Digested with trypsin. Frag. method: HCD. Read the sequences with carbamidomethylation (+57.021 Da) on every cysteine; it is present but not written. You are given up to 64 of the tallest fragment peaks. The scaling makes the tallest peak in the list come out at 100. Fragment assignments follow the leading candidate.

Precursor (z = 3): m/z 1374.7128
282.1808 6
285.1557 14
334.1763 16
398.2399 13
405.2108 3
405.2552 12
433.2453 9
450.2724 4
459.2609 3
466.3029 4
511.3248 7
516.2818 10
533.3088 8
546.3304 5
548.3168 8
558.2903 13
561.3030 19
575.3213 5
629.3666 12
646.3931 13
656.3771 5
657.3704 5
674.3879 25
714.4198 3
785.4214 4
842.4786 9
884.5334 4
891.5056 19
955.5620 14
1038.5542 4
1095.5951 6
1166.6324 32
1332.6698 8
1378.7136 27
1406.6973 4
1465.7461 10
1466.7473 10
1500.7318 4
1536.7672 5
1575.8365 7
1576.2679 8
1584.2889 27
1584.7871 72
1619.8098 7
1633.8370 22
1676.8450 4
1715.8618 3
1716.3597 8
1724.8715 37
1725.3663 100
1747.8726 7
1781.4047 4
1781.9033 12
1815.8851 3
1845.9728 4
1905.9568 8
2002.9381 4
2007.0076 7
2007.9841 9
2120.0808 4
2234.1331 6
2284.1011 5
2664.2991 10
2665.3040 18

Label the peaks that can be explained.
282.1808 -> int. PLA, 285.1557 -> int. GVQ, 334.1763 -> b3, 398.2399 -> int. LGVQ, 433.2453 -> b4, 450.2724 -> int. PLAPA, 533.3088 -> a5, 548.3168 -> y5, 561.3030 -> b5, 629.3666 -> y6-H2O, 646.3931 -> a6, 656.3771 -> b6-H2O, 674.3879 -> b6, 884.5334 -> b8, 891.5056 -> y8, 955.5620 -> b9, 1095.5951 -> y10, 1166.6324 -> y11, 1332.6698 -> y25^2, 1378.7136 -> y13, 1465.7461 -> y14, 1466.7473 -> y14+i, 1536.7672 -> y15, 1584.2889 -> y30^2, 1584.7871 -> y30^2+i, 1619.8098 -> y31^2, 1633.8370 -> y16, 1715.8618 -> y33-H2O^2, 1716.3597 -> y33-NH3^2, 1724.8715 -> y33^2, 1725.3663 -> y33^2+i, 1747.8726 -> y17, 1781.4047 -> y34^2, 1781.9033 -> y34^2+i, 1905.9568 -> y19, 2007.0076 -> y20, 2120.0808 -> y21, 2234.1331 -> y22, 2664.2991 -> y25, 2665.3040 -> y25+i

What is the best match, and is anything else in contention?
YLGVQLPLAPATSFPFWNLTGTNPASPDAGFPFVSRTGK
How sure: secure, 98%

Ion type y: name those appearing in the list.
y5, y8, y10, y11, y13, y14, y15, y16, y17, y19, y20, y21, y22, y25, y30, y31, y33 and y34.

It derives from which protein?
MAX gene-associated protein (MGA, Q8IWI9), residues 747 to 785.

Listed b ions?
b3, b4, b5, b6, b8 and b9.